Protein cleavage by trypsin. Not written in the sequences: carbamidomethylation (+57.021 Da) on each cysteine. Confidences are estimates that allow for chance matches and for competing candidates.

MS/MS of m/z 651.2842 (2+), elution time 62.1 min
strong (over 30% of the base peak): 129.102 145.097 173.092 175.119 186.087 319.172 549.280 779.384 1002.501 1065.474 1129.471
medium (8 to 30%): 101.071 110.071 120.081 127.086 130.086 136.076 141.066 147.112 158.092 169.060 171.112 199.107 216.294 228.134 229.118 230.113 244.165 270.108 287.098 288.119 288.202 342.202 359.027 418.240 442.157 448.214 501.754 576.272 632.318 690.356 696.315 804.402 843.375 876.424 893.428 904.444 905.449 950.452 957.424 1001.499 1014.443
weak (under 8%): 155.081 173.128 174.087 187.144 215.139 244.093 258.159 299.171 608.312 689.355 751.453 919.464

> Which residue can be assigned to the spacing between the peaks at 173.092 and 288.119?
The residue mass of aspartate (D) is 115.027, which matches the gap of 115.027.

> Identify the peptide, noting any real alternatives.
1. TADGNFM[Oxidation]MVGSR	95%

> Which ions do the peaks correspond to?
120.081: imm(F)
145.097: a2
155.081: b2-H2O
158.092: y1-NH3
173.092: b2
175.119: y1
244.093: internal-ADG
270.108: b3-H2O
287.098: internal-DGN
288.119: b3
319.172: y3
418.240: y4
442.157: b5-NH3
549.280: y5
632.318: y6-CH4SO
696.315: y6
779.384: y7-CH4SO
843.375: y7
893.428: y8-CH4SO
950.452: y9-CH4SO
957.424: y8
1014.443: y9
1065.474: y10-CH4SO
1129.471: y10

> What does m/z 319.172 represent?
m/z 319.172 is identified as y3, representing the last 3 residues (GSR), charge 1+.

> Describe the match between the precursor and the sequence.
-0.1 ppm, based on a calculated m/z of 651.2843.

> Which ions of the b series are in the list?
b2 and b3.